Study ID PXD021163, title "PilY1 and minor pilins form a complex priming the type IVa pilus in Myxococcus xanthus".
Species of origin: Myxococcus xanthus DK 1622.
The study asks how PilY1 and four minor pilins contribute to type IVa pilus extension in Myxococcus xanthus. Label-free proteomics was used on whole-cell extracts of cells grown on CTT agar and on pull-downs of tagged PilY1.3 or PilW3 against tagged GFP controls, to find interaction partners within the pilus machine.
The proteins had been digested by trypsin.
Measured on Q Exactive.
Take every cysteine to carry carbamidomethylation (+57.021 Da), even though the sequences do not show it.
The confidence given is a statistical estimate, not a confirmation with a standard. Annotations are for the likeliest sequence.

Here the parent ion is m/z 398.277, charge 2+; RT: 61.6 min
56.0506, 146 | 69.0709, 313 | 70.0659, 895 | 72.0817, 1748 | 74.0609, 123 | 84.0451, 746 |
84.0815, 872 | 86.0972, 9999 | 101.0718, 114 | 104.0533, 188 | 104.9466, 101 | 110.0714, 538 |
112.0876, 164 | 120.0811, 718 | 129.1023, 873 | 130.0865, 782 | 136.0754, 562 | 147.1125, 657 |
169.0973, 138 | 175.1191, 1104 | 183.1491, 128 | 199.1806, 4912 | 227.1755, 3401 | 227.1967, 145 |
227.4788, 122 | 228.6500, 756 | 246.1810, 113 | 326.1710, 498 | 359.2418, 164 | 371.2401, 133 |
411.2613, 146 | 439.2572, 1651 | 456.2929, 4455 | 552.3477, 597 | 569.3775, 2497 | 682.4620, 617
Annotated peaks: 175.1191 y1 +R, 359.2418 y3 +AL, 456.2929 y4 +P, 228.6500 y4(2+), 569.3775 y5 +I, 682.4620 y6 +I, 227.1755 b2 +II, 552.3477 y5-17, 199.1806 a2, 169.0973 PA internal, 70.0659 imm P, 86.0972 imm L/I, 112.0876 imm R-17
Putative peptide: IIIPALR
Reliability: 0.90
Other contenders: LLLPALR 0.10
Modified residues: none
Chemical formula: C38H70N10O8
Matched intensity: 72%
Backbone bonds with an ion: 5 of 6
Source protein: Sigma-54 dependent trancsriptional regulator, Fis family (MXAN_4339, Q1D4B1)
Position in protein: 316-322
Organism: Myxococcus xanthus
Observed mass: 794.539 Da